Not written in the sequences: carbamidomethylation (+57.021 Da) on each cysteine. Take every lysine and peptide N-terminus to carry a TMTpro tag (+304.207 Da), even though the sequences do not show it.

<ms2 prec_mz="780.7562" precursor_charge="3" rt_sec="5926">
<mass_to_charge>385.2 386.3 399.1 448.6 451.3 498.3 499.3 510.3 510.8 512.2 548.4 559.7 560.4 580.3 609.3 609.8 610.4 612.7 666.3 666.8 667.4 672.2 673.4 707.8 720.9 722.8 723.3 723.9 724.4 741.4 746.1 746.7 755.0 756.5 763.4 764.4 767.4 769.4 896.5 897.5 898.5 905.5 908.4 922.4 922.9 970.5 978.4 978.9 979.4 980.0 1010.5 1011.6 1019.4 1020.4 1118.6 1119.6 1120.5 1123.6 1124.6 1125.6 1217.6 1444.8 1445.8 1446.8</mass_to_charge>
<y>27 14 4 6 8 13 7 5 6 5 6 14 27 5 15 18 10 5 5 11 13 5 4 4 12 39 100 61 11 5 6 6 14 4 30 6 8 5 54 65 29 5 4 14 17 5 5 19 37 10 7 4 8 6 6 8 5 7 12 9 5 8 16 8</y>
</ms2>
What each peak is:
723.3: b10 2+
896.5: y7
385.2: y3
978.9: b14 2+
609.3: b8 2+
559.7: b7 2+
922.4: b13 2+
667.4: y5-NH3
498.3: y4
666.8: b9 2+
1019.4: b6
1444.8: b10
1123.6: y9
1020.4: b6 M+1
1118.6: b7
1217.6: b8
Possible identities:
1. QVENEDVVNLPDWLPLR (fairly confident)
Elemental formula: C99[13C]7H167N25[15N]2O32
Monoisotopic mass: 2339.2446 Da
Matched intensity: 35%
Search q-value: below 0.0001
Residues the ladder does not order: Q1-D6, P11-W13, P15-R17

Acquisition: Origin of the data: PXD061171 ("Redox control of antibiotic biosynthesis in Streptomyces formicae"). Source species: Streptomyces formicae. Experimental condition: material: whole-cell biomass; medium: SFM agar; time: 5 days growth. Digestion of the proteins employed trypsin. Fragmentation by CID; spectra measured on Orbitrap Eclipse. Low-resolution MS/MS; allow 0.5 m/z on fragment masses.